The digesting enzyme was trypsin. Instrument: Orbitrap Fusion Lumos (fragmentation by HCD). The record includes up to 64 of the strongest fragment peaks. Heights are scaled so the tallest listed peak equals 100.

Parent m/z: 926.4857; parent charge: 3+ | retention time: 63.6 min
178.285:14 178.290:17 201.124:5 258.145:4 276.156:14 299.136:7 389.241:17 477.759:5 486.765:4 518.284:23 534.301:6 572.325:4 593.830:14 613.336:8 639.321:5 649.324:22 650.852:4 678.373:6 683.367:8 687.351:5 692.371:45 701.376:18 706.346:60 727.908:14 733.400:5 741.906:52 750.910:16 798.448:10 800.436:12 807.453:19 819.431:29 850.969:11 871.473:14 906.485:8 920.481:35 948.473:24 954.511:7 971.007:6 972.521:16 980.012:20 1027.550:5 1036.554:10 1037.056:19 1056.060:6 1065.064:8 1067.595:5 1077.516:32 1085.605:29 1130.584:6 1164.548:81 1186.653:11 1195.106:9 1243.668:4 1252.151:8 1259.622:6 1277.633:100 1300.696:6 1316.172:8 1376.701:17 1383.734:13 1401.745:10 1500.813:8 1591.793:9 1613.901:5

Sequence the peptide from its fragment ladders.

A precursor at m/z 926.4857 with charge 3+ means a neutral mass of 2776.435 Da.

From a start of water plus a proton (19.018), the y ions read from the C-terminal end:
y2 276.156: +257.138 = a gap (could be E + K, or R + T, in either order)
y3 389.241: +113.085 = L/I
y4 518.284: +129.043 = E
y5 649.324: +131.040 = M
y6 706.346: +57.022 = G
y7 819.431: +113.085 = L/I
y8 948.473: +129.042 = E
y9 1077.516: +129.043 = E
y10 1164.548: +87.032 = S
y11 1277.633: +113.085 = L/I
y12 1376.701: +99.068 = V
y 1591.793: +215.092 = a gap (could be N + T, or Q + S, in either order)
Intact peptide (MH+) less the final y ion: 1185.65 = a gap, not read here

b-ion series, N-terminus onward, starting at 1.007 (a proton):
b 572.325: +571.318 = a gap, not read here
b 687.351: +115.026 = D
b 800.436: +113.085 = L/I
b 871.473: +71.037 = A
b 972.521: +101.048 = T
b 1085.605: +113.084 = L/I
b 1186.653: +101.048 = T
b 1243.668: +57.015 = G
b 1300.696: +57.028 = G
b 1401.745: +101.049 = T
b 1500.813: +99.068 = V
b 1613.901: +113.088 = L/I

Partial sequence: <571.318>DLATLTGGTVLSEELGMEL<257.138>. L stands for leucine or isoleucine, which have the same mass.

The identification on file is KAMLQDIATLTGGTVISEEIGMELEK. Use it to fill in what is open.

KAMLQ weighs 571.315, for the gap of 571.318.
EK weighs 257.138, for the gap of 257.138.
Its calculated mass is 2776.424 Da, and the precursor gives 2776.435.

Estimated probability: 99%
Fragment annotation: 1277.633 -> y11+, 1164.548 -> y10+, 706.346 -> y6+, 741.906 -> b15-H2O++, 692.371 -> b14-H2O++, 920.481 -> precursor-H2O+++, 1077.516 -> y9+, 1085.605 -> b10+, 819.431 -> y7+, 948.473 -> y8+, 518.284 -> y4+, 649.324 -> y5+, 980.012 -> b19++, 807.453 -> b16++, 1037.056 -> b20++ iso1, 701.376 -> b14++, 389.241 -> y3+, 1376.701 -> y12+, 972.521 -> b9+, 750.910 -> b15++, 593.830 -> b11++, 276.156 -> y2+, 871.473 -> b8+, 1383.734 -> b14-H2O+, 800.436 -> b7+, 1186.653 -> b11+, 850.969 -> b17++, 1036.554 -> b20++, 1401.745 -> b14+, 798.448 -> b16-H2O++, 1195.106 -> b23++, 1591.793 -> y15+, 906.485 -> b18-H2O++, 613.336 -> b12-H2O++, 1316.172 -> b25++, 1065.064 -> b21++, 1500.813 -> b15+, 954.511 -> b9-H2O+, 1056.060 -> b21-H2O++, 1259.622 -> y11-H2O+, 971.007 -> b19-H2O++, 1300.696 -> b13+, 534.301 -> b10-H2O++, 1130.584 -> b22++, 1027.550 -> b20-H2O++, 477.759 -> b9-H2O++, 639.321 -> y11++, 201.124 -> internal TV, 1067.595 -> b10-H2O+, 687.351 -> b6+, 1613.901 -> b16+, 258.145 -> y2-H2O+, 650.852 -> b13++, 1243.668 -> b12+, 486.765 -> b9++, 572.325 -> b5+